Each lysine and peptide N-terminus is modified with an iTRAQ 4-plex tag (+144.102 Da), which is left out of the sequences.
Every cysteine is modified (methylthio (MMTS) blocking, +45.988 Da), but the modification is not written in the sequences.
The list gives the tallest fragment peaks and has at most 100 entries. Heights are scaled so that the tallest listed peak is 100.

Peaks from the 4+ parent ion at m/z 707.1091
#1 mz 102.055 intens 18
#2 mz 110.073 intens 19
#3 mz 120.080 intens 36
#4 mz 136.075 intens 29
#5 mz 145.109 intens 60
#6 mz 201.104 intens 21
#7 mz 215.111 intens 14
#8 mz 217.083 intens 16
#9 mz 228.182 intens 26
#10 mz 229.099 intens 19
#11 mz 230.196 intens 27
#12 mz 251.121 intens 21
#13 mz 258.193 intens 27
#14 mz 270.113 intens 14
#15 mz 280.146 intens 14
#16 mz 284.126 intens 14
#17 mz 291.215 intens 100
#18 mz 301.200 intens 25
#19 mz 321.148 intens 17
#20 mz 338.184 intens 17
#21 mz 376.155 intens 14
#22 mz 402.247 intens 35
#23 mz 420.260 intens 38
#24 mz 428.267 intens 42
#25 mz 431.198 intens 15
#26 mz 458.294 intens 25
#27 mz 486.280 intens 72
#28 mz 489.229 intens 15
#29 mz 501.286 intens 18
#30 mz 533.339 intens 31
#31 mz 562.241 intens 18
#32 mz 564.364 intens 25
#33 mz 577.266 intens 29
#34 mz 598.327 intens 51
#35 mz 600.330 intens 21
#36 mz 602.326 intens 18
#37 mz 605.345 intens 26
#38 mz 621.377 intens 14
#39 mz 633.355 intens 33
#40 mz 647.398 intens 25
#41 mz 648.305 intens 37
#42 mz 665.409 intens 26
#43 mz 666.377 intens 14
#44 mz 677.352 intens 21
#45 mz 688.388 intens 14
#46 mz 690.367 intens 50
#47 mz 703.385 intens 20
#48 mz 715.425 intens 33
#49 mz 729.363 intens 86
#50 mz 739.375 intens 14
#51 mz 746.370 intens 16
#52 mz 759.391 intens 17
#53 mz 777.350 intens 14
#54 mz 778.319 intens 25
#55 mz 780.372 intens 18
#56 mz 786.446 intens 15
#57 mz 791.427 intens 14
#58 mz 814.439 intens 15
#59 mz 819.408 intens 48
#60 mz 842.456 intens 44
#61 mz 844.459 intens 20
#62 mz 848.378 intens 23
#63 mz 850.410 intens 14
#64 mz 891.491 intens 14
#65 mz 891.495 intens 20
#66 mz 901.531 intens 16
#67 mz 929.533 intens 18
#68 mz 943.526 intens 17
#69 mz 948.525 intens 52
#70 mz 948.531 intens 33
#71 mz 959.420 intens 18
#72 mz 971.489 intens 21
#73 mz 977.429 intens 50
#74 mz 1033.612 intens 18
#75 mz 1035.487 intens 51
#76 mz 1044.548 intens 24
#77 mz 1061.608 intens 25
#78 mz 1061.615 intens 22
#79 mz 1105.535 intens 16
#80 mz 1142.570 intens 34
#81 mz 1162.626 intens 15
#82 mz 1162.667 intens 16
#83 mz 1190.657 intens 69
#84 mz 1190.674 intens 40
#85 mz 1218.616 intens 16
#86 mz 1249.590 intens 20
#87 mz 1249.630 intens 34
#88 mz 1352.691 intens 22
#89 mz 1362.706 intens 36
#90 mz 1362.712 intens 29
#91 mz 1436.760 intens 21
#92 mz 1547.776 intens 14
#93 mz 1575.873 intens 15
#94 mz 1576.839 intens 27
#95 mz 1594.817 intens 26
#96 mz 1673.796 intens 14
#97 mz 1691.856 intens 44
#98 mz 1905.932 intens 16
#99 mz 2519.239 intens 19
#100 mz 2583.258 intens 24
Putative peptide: LPMFGETDVDTILKEAEACHK, 99%
Formula: C115[13C]9H201N28[15N]3O37S3
Calculated mass: 2824.4175 Da
Error: -3.6 ppm
Share of listed intensity explained: 36%
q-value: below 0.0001
Residues the ladder does not order: P2-M3, T11-I12
Peak identities: {"y1": 291.215, "b3": 486.280, "cleaved tag": 145.109, "b8": 1035.487, "y7": 977.429, "b5": 690.367, "b6": 819.408, "y12": 1691.856, "y2": 428.267, "y4": 648.305, "F immonium": 120.080, "y8": 1249.630, "b4": 633.355, "y3": 577.266, "y9": 1362.712, "y11": 1576.839, "b1": 258.193, "a1": 230.196, "a3": 458.294, "y6": 848.378, "b10": 1249.590, "H immonium": 110.073, "KEAE internal": 602.326, "E immonium": 102.055, "y7-H2O": 959.420, "y14": 1905.932, "y5": 777.350}

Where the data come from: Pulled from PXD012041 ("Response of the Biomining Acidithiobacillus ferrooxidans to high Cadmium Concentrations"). The sample under study is from Acidithiobacillus ferrooxidans ATCC 53993. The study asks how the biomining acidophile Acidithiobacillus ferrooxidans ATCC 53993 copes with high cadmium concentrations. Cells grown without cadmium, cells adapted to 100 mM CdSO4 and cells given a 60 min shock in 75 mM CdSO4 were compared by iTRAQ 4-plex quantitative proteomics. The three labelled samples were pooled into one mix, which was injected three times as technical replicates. Cells washed, sonicated; proteins precipitated, reduced (TCEP), alkylated (MMTS), trypsin-digested, iTRAQ 4-plex labelled (114 control, 115 adapted 100 mM CdSO4, 116 75 mM CdSO4 shock), pooled; nanoLC C18 250 min gradient, TripleTOF 5600 IDA. Sample conditions: strain: ATCC 53993; material: cells; itraq mix: control (114), adapted to 100 mM CdSO4 (115), 60 min shock in 75 mM CdSO4 (116). Protein cleavage by trypsin. Instrument = TripleTOF 5600.